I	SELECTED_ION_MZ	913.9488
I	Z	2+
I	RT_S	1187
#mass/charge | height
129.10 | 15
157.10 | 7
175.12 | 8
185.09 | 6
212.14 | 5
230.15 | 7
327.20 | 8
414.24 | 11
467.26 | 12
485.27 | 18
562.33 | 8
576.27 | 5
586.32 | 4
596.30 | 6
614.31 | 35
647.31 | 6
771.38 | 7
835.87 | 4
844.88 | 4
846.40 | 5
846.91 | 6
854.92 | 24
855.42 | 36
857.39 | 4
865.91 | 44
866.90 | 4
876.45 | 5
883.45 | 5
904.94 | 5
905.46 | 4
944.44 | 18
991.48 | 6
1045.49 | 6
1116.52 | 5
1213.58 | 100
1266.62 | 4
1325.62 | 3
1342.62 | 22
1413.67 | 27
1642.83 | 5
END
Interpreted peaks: 157.10 = a2 | 175.12 = y1 | 185.09 = b2 | 212.14 = int(TK-H2O) | 230.15 = int(TK) | 327.20 = int(PTK) | 414.24 = b4 | 467.26 = b5-H2O | 485.27 = b5 | 576.27 = y5 | 586.32 = a6 | 596.30 = b6-H2O | 614.31 = b6 | 647.31 = y6 | 771.38 = y15++ | 883.45 = b9 | 904.94 = precursor-H2O++ | 944.44 = y9 | 1045.49 = y10 | 1116.52 = y11 | 1213.58 = y12 | 1325.62 = y13-NH3 | 1342.62 = y13 | 1413.67 = y14 | 1642.83 = y16
Possible identities:
- SPTKAEPATPAEAAQSDR	0.99
Modifications: none
Formula: C75H123N23O30
Precursor error: +1.3 ppm
Backbone bonds with an ion: 11 of 17
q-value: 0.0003

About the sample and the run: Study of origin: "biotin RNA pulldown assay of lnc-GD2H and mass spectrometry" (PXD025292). The sample material stems from Mus musculus. The study asks which proteins bind the long non-coding RNA lnc-GD2H in mouse C2C12 myoblasts. Biotinylated lnc-GD2H RNA made by in vitro transcription was incubated with C2C12 protein extract and pulled down with streptavidin beads. A gel band differing from the antisense control was excised for MS identification. Cleaved with trypsin. Spectrometer: Q Exactive.